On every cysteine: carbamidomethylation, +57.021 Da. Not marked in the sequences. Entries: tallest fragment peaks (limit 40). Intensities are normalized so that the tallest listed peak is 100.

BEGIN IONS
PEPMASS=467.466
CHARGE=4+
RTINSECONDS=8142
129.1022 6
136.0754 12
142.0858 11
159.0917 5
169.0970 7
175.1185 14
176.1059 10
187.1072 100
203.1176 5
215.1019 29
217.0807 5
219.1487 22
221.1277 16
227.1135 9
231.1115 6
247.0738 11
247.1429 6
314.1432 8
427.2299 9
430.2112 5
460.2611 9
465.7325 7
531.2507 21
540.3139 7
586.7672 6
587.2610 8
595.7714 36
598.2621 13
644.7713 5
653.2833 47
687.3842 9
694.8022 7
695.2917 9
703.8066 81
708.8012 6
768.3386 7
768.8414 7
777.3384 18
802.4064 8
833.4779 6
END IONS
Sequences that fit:
1. DVVFTDEMAHFDRER (0.99)
Modified residues: none | Elemental formula: C80H119N23O27S | Calculated mass: 1865.8366 Da | Explained intensity: 73% | Backbone bonds with an ion: 10 of 14 | Taxon: Homo sapiens | Observed mass: 1865.835 Da | Residues whose order the peaks leave open: D1-V2, H10-D12, R13-E14
Interpreted peaks: 175.1185 (y1); 460.2611 (y3); 430.2112 (y6++); 465.7325 (y7++); 531.2507 (y8++); 595.7714 (y9++); 653.2833 (y10++); 703.8066 (y11++); 777.3384 (y12++); 215.1019 (b2); 586.7672 (y9-H2O++); 587.2610 (y9-NH3++); 644.7713 (y10-NH3++); 694.8022 (y11-H2O++); 768.3386 (y12-H2O++); 695.2917 (b12-H2O++); 187.1072 (a2); 217.0807 (int TD); 219.1487 (int VF-CO); 247.1429 (int VF); 768.8414 (y12-H2O++ isotope)

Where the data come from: Source species: Homo sapiens. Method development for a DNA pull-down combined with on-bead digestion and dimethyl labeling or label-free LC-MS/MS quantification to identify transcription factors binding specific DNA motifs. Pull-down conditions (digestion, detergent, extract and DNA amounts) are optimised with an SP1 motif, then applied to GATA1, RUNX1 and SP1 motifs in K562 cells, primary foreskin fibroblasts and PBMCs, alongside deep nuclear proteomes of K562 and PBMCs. Experimental condition: strain: K562; treatment: none (nuclear proteome); extract: nuclear extract, FASP digest; method: label-free, UPS2 spike-in. Fragmentation | HCD.